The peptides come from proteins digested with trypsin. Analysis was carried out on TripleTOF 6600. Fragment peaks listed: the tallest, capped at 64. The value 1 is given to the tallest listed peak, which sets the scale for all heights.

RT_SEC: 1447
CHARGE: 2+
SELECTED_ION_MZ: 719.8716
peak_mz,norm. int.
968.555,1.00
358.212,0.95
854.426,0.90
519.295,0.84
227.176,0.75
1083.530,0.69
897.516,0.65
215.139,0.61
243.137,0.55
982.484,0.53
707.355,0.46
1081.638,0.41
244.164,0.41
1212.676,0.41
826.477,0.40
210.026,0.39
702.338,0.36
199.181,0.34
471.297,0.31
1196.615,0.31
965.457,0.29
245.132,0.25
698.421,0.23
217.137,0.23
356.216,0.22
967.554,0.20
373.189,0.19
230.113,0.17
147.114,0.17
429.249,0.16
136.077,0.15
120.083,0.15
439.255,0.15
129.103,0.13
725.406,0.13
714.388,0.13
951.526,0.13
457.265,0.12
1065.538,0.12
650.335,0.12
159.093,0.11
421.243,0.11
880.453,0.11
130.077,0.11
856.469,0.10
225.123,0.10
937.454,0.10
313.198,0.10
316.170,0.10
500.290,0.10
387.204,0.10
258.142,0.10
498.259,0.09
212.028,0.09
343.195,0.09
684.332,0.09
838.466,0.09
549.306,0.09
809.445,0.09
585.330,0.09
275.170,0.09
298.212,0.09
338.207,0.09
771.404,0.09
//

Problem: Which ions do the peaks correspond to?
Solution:
147.11,y1 +K
275.17,y2 +Q
519.30,y4 +PF
650.34,y5 +M
707.36,y6 +G
854.43,y7 +F
982.48,y8 +Q
1083.53,y9 +T
1196.62,y10 +L
243.14,b2 +EL
356.22,b3 +L
457.27,b4 +T
585.33,b5 +Q
129.10,y1-H2O
258.14,y2-NH3
965.46,y8-NH3
1065.54,y9-H2O
225.12,b2-H2O
338.21,b3-H2O
439.26,b4-H2O
714.39,b6-H2O
771.40,b7-H2O
215.14,a2
199.18,internal LL-CO
227.18,internal LL
230.11,internal TQ
343.20,internal LTQ
373.19,internal PFQ
120.08,immonium F

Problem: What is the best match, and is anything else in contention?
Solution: ELLTQFGMPFQK
Match confidence: 0.99

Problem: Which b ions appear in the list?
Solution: b2, b3, b4 and b5.

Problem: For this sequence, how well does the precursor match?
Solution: Using the theoretical m/z of 719.8736, one obtains an error of -2.8 ppm.

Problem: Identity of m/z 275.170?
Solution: Assignment for m/z 275.170: y2, i.e. the last 2 residues (QK), charge 1+.